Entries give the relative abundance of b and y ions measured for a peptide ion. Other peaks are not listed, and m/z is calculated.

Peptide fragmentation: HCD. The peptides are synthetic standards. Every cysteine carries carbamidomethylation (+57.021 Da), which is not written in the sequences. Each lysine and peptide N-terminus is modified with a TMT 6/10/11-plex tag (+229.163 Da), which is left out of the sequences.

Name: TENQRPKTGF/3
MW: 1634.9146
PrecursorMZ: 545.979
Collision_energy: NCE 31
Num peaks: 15
166.086 6 y1
223.108 7 y2
324.155 5 y3
331.218 15 b1
389.737 18 y5++
429.735 48 b5++
460.260 41 b2
467.787 9 y6++
531.817 16 y7++
574.303 33 b3
588.838 58 y8++
653.359 14 y9++
681.413 7 y4
702.362 12 b4
778.466 100 y5

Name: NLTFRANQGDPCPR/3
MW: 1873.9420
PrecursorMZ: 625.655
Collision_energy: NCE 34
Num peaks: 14
175.119 3 y1
265.131 1 y4++
272.172 5 y2
344.213 4 b1
415.185 1 y7++
431.261 3 b5++
457.297 3 b2
523.801 2 b7++
529.255 100 y4
558.345 4 b3
587.830 1 b8++
616.341 2 b9++
673.854 93 b10++
802.396 2 b12++

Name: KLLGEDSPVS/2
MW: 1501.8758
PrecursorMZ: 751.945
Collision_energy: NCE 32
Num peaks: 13
205.118 3 y2
302.171 26 y3
389.203 4 y4
500.334 12 b5++
557.847 100 b6++
601.363 51 b7++
649.890 21 b8++
699.424 24 b9++
700.512 3 b2
813.596 3 b3
999.660 2 b5
1114.687 7 b6
1201.719 6 b7

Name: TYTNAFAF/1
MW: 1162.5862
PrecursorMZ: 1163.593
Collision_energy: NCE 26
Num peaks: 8
331.218 11 b1
494.281 18 b2
595.329 19 b3
709.372 35 b4
780.409 73 b5
833.383 1 y7
927.477 100 b6
998.514 84 b7

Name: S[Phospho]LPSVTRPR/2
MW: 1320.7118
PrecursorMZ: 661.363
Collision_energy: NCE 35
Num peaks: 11
175.119 24 y1
272.172 79 y2
397.169 54 b1
406.741 15 y7++
428.273 10 y3
463.283 11 y8++
529.320 15 y4
628.389 8 y5
715.421 6 y6
812.474 100 y7
925.558 22 y8

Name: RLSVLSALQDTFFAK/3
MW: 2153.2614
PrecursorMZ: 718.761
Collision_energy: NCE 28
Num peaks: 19
297.694 4 y3++
371.228 4 y4++
376.276 32 y1
443.290 4 b6++
447.313 64 y2
478.808 20 b7++
535.350 44 b8++
543.295 8 y7++
594.381 80 y3
599.379 64 b9++
656.893 100 b10++
707.417 76 b11++
741.450 32 y4
780.951 44 b12++
842.497 16 y5
854.485 20 b13++
890.004 8 b14++
957.524 12 y6
1085.583 4 y7

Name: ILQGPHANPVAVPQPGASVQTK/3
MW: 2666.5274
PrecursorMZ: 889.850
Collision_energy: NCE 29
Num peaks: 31
343.254 8 b1
376.276 19 y1
438.269 23 b6++
456.338 3 b2
473.787 22 b7++
477.323 13 y2
508.801 30 y8++
530.809 100 b8++
579.335 33 b9++
584.397 6 b3
605.382 18 y3
621.356 12 y10++
628.869 47 b10++
641.418 8 b4
664.388 66 b11++
704.450 6 y4
713.922 20 b12++
791.482 13 y5
826.478 3 b14++
862.520 5 y6
875.530 11 b6
919.541 6 y7
946.567 11 b7
1016.594 76 y8
1060.610 23 b8
1144.652 3 y9
1241.705 78 y10
1327.768 11 b11
1340.774 5 y11
1411.811 5 y12
1426.837 15 b12

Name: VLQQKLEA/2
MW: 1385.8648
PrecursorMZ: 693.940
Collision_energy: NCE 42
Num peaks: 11
329.239 100 b1
442.323 52 b2
528.352 26 b5++
570.381 42 b3
584.895 13 b6++
649.416 15 b7++
689.440 25 y4
698.440 27 b4
817.498 18 y5
945.557 13 y6
1058.641 21 y7